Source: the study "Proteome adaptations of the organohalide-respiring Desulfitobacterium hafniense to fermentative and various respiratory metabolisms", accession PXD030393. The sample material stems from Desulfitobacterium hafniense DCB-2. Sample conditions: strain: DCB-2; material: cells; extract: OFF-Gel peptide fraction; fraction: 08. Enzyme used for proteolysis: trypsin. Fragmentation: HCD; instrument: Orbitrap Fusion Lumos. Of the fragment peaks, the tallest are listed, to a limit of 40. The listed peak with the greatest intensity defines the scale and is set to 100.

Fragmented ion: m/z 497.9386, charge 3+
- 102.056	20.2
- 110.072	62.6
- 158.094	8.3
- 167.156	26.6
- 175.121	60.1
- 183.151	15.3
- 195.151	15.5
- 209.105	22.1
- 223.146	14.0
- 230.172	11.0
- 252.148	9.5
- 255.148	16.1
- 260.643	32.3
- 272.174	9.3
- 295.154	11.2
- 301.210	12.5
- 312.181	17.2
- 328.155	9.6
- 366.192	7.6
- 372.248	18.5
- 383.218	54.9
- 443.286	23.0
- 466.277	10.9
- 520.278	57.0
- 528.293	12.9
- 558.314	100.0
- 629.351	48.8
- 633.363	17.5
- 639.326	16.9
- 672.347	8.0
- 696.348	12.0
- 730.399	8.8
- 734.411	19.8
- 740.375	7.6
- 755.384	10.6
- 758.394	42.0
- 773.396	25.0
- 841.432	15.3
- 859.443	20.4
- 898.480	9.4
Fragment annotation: b(4) = 558.314 | imm H = 110.072 | y(1) = 175.121 | y(4) = 520.278 | y(3) = 383.218 | b(5) = 629.351 | b(6) = 758.394 | y(4) 2+ = 260.643 | b(3) = 443.286 | HA internal = 209.105 | b(7) = 859.443 | imm E = 102.056 | y(6) = 734.411 | b(2) = 372.248 | y(5) = 633.363 | y(2) = 312.181 | b(7)-H2O = 841.432 | b(1) = 301.210 | y(2)-NH3 = 295.154 | intact tag = 230.172 | a(6) = 730.399 | y(1)-NH3 = 158.094 | y(3)-NH3 = 366.192
Peptide: [TMT6plex]-AAADAETLHAHR
Assignment confidence: 99%
Formula: C60[13C]4H103N20[15N]O20
Theoretical neutral mass: 1490.7793 Da
Precursor mass error: +9.8 ppm
Bond coverage: 11 of 11
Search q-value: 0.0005
Protein: Rubrerythrin (Dhaf_2295, B8FT92)
Position in protein: 45-56
Species: Desulfitobacterium hafniense
Observed mass: 1490.794 Da
Order not shown by the fragments: none